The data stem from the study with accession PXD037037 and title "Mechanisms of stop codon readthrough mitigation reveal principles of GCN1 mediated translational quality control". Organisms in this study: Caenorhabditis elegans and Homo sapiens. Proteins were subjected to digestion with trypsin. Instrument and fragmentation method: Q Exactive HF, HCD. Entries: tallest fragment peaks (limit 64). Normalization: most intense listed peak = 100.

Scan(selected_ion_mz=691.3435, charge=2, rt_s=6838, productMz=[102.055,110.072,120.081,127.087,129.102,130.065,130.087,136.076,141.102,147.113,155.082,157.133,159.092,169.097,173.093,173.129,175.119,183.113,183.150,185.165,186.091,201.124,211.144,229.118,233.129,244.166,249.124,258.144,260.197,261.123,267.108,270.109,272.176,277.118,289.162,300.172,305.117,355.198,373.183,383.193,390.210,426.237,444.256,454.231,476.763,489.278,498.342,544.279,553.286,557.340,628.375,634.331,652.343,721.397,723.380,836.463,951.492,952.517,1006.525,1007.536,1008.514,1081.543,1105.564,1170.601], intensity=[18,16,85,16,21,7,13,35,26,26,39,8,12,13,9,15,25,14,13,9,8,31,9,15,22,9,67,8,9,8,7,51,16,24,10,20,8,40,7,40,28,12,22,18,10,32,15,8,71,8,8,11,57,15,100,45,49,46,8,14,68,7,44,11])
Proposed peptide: FEPGN[Deamidated]LAYVTGGR
Conf.: very strong
Mods: deamidation on N5
Molecular formula: C62H92N16O20
Monoisotopic mass: 1380.6674 Da
Cleavages seen: 10 of 12
From protein: Small ribosomal subunit protein eS4 (rps-4, Q9N3X2)
What each peak is: 175.119 -> y1, 289.162 -> y3, 390.210 -> y4, 489.278 -> y5, 652.343 -> y6, 723.380 -> y7, 836.463 -> y8, 951.492 -> y9, 1008.514 -> y10, 1105.564 -> y11, 553.286 -> y11^2, 277.118 -> b2, 373.183 -> y4-NH3, 634.331 -> y6-H2O, 544.279 -> y11-H2O^2, 249.124 -> a2, 127.087 -> int PG-CO, 155.082 -> int PG, 173.129 -> int VT-CO, 183.113 -> int VT-H2O, 201.124 -> int VT, 229.118 -> int N[Deamidated]L, 258.144 -> int VTG, 270.109 -> int PGN[Deamidated], 383.193 -> int PGN[Deamidated]L, 454.231 -> int PGN[Deamidated]LA, 102.055 -> E immonium, 120.081 -> F immonium, 136.076 -> Y immonium